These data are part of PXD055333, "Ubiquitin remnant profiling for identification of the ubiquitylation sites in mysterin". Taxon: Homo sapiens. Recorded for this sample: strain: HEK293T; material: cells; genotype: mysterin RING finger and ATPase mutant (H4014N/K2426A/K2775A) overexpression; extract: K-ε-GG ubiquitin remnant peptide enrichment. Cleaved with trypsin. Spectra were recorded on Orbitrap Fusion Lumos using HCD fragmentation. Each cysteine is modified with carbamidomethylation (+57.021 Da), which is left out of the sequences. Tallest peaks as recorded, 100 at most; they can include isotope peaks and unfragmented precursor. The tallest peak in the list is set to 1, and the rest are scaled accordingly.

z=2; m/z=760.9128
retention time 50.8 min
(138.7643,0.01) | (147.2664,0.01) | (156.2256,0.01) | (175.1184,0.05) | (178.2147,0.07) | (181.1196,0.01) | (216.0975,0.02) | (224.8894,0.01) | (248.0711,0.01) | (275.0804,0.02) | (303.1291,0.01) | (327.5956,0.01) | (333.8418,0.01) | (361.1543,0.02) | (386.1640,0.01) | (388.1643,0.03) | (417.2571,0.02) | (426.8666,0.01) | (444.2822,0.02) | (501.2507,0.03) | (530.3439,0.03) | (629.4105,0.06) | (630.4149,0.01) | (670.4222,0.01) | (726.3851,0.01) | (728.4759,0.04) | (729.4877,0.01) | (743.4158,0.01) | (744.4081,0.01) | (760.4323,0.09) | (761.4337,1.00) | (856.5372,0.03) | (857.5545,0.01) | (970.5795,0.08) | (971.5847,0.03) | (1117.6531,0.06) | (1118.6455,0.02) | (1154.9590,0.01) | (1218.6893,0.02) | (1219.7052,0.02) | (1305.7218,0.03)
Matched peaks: 175.12 -> y1 +R, 417.26 -> y2 +K[+114.0429], 530.34 -> y3 +L, 629.41 -> y4 +V, 728.48 -> y5 +V, 856.54 -> y6 +Q, 970.58 -> y7 +N, 1117.65 -> y8 +F, 1218.69 -> y9 +T, 1305.72 -> y10 +S, 216.10 -> b2 +TN, 303.13 -> b3 +S, 386.16 -> b4-H2O, 630.41 -> y4 13C, 971.58 -> y7 13C
Possible sequences:
  TNSTFNQVVLK[+114.0429]R [99%]
Modifications: a diglycine remnant of ubiquitin on K11
Formula: C65H109N21O21
Calculated monoisotopic mass: 1519.8107 Da
Error: +0.2 ppm
Bond coverage: 10 of 11
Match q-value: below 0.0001
Precursor neutral mass: 1519.811 Da
Order not shown by the fragments: T1-N2